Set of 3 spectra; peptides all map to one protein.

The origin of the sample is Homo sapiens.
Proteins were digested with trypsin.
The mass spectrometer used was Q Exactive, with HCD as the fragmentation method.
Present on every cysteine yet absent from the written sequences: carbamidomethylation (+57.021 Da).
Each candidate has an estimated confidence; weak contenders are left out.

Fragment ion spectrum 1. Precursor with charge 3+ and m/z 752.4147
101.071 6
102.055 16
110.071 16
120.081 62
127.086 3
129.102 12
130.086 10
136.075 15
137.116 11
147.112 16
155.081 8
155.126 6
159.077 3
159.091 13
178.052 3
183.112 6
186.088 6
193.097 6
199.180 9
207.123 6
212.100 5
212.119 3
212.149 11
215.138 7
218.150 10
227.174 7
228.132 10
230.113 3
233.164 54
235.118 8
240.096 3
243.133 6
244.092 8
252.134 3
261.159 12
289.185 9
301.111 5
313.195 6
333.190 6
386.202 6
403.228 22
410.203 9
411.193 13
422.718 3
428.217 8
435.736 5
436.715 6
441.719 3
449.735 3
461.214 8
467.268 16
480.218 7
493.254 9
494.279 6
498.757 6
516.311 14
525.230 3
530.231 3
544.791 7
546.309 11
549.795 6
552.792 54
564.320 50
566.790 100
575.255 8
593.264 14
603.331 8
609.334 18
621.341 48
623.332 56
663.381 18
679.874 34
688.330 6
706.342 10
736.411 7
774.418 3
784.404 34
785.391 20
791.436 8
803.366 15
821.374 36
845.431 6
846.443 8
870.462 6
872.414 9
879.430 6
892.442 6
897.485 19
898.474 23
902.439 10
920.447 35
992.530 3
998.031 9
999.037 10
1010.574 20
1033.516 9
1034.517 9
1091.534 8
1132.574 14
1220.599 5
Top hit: FINEDR(+10)LPHLLLYGPPGTGK(+8) - 0.99
Interpreted peaks:
- E immonium, 102.055
- H immonium, 110.071
- F immonium, 120.081
- int(GP-CO), 127.086
- Y immonium, 136.075
- y1-H2O, 137.116
- int(GP), 155.081
- y1, 155.126
- int(GT), 159.077
- int(LL-CO), 199.180
- int(PH-CO), 207.123
- y2, 212.149
- int(LL), 227.174
- int(IN), 228.132
- a2, 233.164
- int(PH), 235.118
- int(NE), 244.092
- int(GPP), 252.134
- b2, 261.159
- y3, 313.195
- int(PPGTG), 410.203
- b7²⁺, 449.735
- y5, 467.268
- int(NEDR(+10)), 525.230
- y6-H2O, 546.309
- y6, 564.320
- b9²⁺, 566.790
- y7-H2O, 603.331
- y7, 621.341
- b10²⁺, 623.332
- b11²⁺, 679.874
- b12²⁺, 736.411
- y8, 784.404
- y9, 897.485
- y18²⁺, 998.031
- y10, 1010.574
- b9, 1132.574

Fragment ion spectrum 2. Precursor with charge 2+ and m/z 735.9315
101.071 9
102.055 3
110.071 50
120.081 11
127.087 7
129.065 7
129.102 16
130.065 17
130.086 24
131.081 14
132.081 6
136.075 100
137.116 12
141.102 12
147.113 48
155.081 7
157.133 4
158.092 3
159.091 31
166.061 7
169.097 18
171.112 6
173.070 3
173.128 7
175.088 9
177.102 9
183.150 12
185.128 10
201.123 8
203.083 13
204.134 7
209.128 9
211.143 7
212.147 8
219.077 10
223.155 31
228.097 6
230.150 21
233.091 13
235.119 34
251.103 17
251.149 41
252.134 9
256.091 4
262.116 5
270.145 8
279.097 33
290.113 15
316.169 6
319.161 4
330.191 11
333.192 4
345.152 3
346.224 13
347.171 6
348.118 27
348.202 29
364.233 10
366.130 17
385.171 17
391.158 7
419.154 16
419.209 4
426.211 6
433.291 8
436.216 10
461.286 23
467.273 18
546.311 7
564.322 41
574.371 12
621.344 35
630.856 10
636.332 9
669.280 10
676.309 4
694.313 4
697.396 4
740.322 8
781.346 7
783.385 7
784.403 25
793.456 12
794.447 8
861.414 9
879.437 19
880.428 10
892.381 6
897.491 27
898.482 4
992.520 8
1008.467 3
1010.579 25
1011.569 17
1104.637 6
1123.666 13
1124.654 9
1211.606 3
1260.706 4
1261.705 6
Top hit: LPHLLLYGPPGTGK(+8) - 0.99
Interpreted peaks:
- H immonium, 110.071
- Y immonium, 136.075
- y1-H2O, 137.116
- a2, 183.150
- b2, 211.143
- y2, 212.147
- int(GPP), 252.134
- b3-H2O, 330.191
- b3, 348.202
- int(HLL), 364.233
- a4, 433.291
- b4, 461.286
- y5, 467.273
- y6-H2O, 546.311
- y6, 564.322
- b5, 574.371
- y7, 621.344
- y12²⁺, 630.856
- y8, 784.403
- y9, 897.491
- y10, 1010.579
- y11, 1123.666
- y12, 1260.706

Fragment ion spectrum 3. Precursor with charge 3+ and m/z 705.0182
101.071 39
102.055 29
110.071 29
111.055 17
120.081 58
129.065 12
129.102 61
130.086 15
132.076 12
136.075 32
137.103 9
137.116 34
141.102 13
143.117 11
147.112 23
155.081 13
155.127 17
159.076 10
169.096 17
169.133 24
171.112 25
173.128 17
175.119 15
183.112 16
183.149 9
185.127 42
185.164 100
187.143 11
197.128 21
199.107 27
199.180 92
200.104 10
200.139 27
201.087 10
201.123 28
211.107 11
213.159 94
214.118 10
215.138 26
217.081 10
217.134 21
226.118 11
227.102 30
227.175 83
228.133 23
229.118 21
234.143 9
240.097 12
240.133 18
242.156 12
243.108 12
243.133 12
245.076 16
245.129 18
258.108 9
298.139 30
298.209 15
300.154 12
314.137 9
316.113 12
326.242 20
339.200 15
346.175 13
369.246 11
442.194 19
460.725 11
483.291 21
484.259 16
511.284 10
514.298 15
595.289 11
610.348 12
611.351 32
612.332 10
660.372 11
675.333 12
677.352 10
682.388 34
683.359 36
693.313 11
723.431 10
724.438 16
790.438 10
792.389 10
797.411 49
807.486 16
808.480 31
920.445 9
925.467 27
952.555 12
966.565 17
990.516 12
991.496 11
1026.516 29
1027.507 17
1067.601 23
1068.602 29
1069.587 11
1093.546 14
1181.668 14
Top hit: LVILDEADAM(ox)TQDAQNALR(+10) - 0.99
Interpreted peaks:
- Q immonium, 101.071
- E immonium, 102.055
- y1, 185.127
- a2, 185.164
- b2, 213.159
- int(ADA), 258.108
- y2, 298.209
- int(DEA), 316.113
- b3, 326.242
- y3, 369.246
- y4, 483.291
- y5, 611.351
- y6, 682.388
- y7, 797.411
- y8, 925.467
- y9, 1026.516

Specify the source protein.
Replication factor C subunit 5 (RFC5, P40937).

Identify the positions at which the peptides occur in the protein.
FINEDRLPHLLLYGPPGTGK (47-66), LPHLLLYGPPGTGK (53-66), LVILDEADAMTQDAQNALR (121-139).

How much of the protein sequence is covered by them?
They account for 39 of the protein's 340 residues (11%).